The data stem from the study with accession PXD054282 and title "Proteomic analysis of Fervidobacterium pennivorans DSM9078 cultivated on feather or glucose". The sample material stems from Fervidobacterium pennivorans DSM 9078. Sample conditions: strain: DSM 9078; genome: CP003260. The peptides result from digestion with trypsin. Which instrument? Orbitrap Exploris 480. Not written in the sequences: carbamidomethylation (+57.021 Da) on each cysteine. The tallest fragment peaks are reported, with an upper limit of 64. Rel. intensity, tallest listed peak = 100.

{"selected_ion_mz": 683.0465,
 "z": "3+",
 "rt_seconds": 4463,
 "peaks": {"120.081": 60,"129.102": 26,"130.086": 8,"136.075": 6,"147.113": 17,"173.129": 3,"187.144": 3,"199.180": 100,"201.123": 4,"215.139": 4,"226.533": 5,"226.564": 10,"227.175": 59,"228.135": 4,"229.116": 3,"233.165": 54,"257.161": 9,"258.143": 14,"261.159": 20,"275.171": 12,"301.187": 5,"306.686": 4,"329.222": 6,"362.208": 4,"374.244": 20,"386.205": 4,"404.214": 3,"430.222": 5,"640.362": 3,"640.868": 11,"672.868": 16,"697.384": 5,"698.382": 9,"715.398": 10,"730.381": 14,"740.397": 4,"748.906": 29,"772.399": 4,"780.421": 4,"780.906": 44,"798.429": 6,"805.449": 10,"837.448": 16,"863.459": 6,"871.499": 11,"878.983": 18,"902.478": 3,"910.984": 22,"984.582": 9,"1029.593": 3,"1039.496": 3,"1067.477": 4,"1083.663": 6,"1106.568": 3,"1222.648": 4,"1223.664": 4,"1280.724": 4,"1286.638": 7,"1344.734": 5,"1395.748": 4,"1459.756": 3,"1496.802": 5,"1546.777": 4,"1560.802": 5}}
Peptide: LIFITDGGM(+15.99)VIRPTLEQK, probability 99%
Formula: C92H155N23O27S | Theoretical neutral mass: 2046.1183 Da | Intensity explained: 84% | Bonds covered: 11 of 17 | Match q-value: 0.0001 | Protein: Phosphotransacetylase (Ferpe_2063, H9UF16) | Protein positions: 131-148 | Organism: Fervidobacterium pennivorans | Order not shown by the fragments: G7-V10, P13-L15
Labelled peaks: y1 147.113; y2 275.171; y3 404.214; y6 715.398; y7 871.499; y8 984.582; y12 1344.734; y12^2 672.868; y13 1459.756; y13^2 730.381; y14 1560.802; y14^2 780.906; y15^2 837.448; y16^2 910.984; b2 227.175; b3 374.244; y1-H2O 129.102; y1-NH3 130.086; y2-H2O 257.161; y2-NH3 258.143; y3-H2O 386.205; y6-H2O 697.384; y12-CH4SO 1280.724; y12-CH4SO^2 640.868; y13-CH4SO^2 698.382; y14-CH4SO 1496.802; y14-CH4SO^2 748.906; y14-NH3^2 772.399; y15-CH4SO^2 805.449; y16-CH4SO^2 878.983; a2 199.180; internal IT-CO 187.144; internal IT 215.139; internal IF-CO 233.165; internal IF 261.159; internal FIT 362.208; Imm-F 120.081